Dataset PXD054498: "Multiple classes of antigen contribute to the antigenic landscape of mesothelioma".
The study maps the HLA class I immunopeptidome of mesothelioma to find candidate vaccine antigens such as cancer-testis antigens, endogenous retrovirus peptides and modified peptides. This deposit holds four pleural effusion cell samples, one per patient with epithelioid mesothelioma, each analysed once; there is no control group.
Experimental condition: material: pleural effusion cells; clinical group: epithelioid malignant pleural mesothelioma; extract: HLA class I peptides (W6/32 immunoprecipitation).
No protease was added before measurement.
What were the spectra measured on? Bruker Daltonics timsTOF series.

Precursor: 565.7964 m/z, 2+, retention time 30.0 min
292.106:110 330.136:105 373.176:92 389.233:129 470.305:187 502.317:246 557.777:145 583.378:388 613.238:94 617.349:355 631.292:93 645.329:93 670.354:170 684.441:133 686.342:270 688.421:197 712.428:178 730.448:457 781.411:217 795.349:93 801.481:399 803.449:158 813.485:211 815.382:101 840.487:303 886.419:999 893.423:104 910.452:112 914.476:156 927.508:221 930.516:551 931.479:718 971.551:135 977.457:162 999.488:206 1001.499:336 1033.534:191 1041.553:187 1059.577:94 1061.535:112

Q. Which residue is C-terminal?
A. Leucine or isoleucine [L/I].

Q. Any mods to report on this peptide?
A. No, nothing to report.

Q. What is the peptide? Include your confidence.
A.
- AEEALRTDIL	strong

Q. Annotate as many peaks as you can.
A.
m/z 617.349: y5
m/z 730.448: y6
m/z 801.481: y7
m/z 930.516: y8
m/z 1059.577: y9
m/z 330.136: b3
m/z 670.354: b6
m/z 886.419: b8
m/z 999.488: b9
m/z 712.428: y6-H2O
m/z 1041.553: y9-H2O
m/z 373.176: int RTD
Likely also present: AEEDSVLEKL/2 at m/z 566.79, with y3 389.233, y4 502.317, y6 688.421, y7 803.449, y9 1061.535